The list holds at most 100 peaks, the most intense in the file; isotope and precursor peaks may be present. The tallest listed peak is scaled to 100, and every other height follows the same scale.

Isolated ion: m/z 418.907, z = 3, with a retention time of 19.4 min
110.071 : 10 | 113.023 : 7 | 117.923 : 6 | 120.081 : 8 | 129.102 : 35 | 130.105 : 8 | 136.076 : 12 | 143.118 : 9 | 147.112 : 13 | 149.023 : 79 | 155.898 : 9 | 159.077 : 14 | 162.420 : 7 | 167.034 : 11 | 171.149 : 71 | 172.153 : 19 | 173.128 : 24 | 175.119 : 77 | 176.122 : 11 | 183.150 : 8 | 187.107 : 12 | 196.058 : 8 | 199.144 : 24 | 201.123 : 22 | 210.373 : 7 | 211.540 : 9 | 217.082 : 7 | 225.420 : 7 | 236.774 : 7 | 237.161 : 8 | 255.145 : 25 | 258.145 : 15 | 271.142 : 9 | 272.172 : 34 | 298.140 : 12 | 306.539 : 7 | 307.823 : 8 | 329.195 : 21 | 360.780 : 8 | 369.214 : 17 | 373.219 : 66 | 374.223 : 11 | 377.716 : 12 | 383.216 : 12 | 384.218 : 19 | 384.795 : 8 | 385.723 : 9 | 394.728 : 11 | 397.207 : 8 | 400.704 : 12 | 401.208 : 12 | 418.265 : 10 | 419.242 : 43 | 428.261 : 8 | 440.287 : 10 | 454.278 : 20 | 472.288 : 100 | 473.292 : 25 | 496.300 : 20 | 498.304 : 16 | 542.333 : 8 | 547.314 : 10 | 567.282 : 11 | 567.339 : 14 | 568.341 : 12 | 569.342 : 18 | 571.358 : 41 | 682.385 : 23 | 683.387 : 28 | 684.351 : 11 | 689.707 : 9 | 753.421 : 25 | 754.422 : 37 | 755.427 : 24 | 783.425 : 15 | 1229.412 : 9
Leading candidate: (+26.02)-VKDVSEVVTPR (prob. 0.85) / none of these (prob. 0.15)
PTMs: an acetaldehyde adduct on the N-terminus; Intensity explained: 36%; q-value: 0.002; Order not shown by the fragments: V1-D3, V4-E6
Fragment assignments:
  472.29 y4
  175.12 y1
  373.22 y3
  571.36 y5
  272.17 y2
  255.15 y2-NH3
  473.29 y4 isotope
  755.43 a7
  682.39 y6-H2O
  454.28 y4-H2O
  369.21 b3
  783.43 b7
  383.22 b7-H2O++
  684.35 b6
  176.12 y1 isotope
  374.22 y3 isotope
  237.16 b2-NH3

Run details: The digestion used trypsin. Measured on Q Exactive.